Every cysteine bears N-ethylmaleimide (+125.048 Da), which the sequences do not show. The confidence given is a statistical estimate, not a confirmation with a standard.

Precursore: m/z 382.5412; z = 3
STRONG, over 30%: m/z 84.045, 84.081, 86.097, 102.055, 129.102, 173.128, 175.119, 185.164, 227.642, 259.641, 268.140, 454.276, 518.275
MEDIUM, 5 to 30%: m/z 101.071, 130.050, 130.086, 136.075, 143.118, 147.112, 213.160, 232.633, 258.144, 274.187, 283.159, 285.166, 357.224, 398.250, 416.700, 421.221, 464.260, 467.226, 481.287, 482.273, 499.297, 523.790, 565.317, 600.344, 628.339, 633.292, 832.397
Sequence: QRLTEPM(ox)VR
How sure: 0.99
Alternative assignments: -
PTMs: oxidation on M7 | Theoretical neutral mass: 1144.6023 Da | Precursor mass error: -0.4 ppm | Matched intensity: 62% | Cleavages seen: 7 of 8 | Order taken from the database: Q1-R2
Ion assignments: 86.097 imm(L/I), 454.276 y4-CH4SO, 102.055 imm(E), 84.045 imm(E-H2O), 518.275 y4, 259.641 y4++, 175.119 y1, 268.140 b2-NH3, 227.642 y4-CH4SO++, 274.187 y2, 357.224 y3-CH4SO, 499.297 b4, 481.287 b4-H2O, 101.071 a1, 285.166 b2, 482.273 b4-NH3, 628.339 b5, 600.344 a5, 421.221 y3, 398.250 b3

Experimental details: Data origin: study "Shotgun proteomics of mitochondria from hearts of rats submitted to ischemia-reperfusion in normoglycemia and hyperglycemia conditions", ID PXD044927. Species: Rattus norvegicus. Protease: trypsin. For these measurements the instrument was Q Exactive HF.